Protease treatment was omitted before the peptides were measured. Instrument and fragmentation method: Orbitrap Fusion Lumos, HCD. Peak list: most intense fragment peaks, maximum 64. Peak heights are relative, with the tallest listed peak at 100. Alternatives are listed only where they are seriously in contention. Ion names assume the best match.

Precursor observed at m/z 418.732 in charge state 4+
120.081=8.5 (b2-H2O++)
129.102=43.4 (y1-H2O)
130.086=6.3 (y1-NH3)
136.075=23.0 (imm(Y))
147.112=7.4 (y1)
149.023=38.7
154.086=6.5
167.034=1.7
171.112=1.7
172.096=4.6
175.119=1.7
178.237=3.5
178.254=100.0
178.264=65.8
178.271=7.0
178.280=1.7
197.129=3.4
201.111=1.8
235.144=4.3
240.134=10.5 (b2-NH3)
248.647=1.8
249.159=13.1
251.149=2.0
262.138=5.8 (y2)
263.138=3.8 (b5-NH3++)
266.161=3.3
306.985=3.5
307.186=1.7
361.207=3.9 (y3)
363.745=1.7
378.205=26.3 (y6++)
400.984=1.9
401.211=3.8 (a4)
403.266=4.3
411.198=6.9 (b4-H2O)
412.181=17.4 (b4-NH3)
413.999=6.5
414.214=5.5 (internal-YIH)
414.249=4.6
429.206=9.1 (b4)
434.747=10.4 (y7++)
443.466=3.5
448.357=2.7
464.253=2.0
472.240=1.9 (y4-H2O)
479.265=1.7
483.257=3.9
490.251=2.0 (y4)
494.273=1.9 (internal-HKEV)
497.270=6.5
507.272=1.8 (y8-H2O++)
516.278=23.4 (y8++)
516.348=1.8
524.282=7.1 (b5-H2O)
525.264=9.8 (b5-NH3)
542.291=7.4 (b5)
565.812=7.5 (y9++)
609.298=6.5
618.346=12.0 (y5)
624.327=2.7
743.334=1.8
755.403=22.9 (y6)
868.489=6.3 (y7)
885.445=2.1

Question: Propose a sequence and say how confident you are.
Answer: QKGDIVYIHKEVDK (99%)

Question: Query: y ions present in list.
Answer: y1, y2, y3, y4, y5, y6, y7, y8 and y9.

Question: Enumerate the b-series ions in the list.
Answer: b4 and b5.

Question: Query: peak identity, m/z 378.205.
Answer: mz=378.205; ion=y6++; description=the last 6 residues (HKEVDK), charge 2+